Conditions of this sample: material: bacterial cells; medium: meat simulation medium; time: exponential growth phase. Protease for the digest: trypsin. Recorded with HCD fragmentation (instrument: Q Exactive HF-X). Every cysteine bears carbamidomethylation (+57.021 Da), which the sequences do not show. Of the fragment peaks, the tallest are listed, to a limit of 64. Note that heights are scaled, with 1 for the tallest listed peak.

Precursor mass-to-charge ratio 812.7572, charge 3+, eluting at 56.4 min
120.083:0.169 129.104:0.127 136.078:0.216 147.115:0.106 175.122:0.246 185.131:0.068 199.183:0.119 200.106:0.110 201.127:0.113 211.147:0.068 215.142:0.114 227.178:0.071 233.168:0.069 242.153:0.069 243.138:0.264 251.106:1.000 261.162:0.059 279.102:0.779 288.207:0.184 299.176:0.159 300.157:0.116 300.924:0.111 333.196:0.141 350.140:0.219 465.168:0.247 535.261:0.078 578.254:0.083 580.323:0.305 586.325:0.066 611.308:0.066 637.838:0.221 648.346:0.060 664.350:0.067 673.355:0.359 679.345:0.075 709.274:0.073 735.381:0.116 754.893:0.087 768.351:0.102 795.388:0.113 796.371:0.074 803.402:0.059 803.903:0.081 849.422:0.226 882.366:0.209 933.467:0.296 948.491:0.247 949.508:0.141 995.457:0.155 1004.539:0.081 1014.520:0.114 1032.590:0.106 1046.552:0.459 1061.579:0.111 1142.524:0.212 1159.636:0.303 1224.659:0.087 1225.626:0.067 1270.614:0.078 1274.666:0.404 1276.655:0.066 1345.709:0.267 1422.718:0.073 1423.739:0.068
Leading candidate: ADLETVEKQPTYIVNSLSDWK
How sure: 99%
PTMs: none | Chemical formula: C109H170N26O37 | Monoisotopic mass: 2435.2220 Da | Precursor error: +11.4 ppm | Backbone bonds with an ion: 12 of 20 | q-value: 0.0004 | Neutral mass: 2435.250 Da | Order taken from the database: A1-L3, T5-Q9, P10-T11, S18-D19
Annotation:
120.083:0.169[?] 129.104:0.127[y1-H2O] 136.078:0.216[imm Y] 147.115:0.106[y1] 175.122:0.246[?] 185.131:0.068[?] 199.183:0.119[?] 200.106:0.110[?] 201.127:0.113[?] 211.147:0.068[?] 215.142:0.114[?] 227.178:0.071[?] 233.168:0.069[?] 242.153:0.069[?] 243.138:0.264[?] 251.106:1.000[?] 261.162:0.059[?] 279.102:0.779[?] 288.207:0.184[?] 299.176:0.159[?] 300.157:0.116[b3] 300.924:0.111[?] 333.196:0.141[y2] 350.140:0.219[?] 465.168:0.247[?] 535.261:0.078[y4] 578.254:0.083[?] 580.323:0.305[?] 586.325:0.066[?] 611.308:0.066[b6-H2O] 637.838:0.221[?] 648.346:0.060[y5] 664.350:0.067[?] 673.355:0.359[?] 679.345:0.075[b12-H2O++] 709.274:0.073[?] 735.381:0.116[y6] 754.893:0.087[?] 768.351:0.102[?] 795.388:0.113[?] 796.371:0.074[?] 803.402:0.059[?] 803.903:0.081[?] 849.422:0.226[y7] 882.366:0.209[?] 933.467:0.296[?] 948.491:0.247[y8] 949.508:0.141[?] 995.457:0.155[?] 1004.539:0.081[y17++] 1014.520:0.114[b9] 1032.590:0.106[?] 1046.552:0.459[?] 1061.579:0.111[y9] 1142.524:0.212[?] 1159.636:0.303[?] 1224.659:0.087[y10] 1225.626:0.067[?] 1270.614:0.078[?] 1274.666:0.404[?] 1276.655:0.066[?] 1345.709:0.267[?] 1422.718:0.073[?] 1423.739:0.068[?]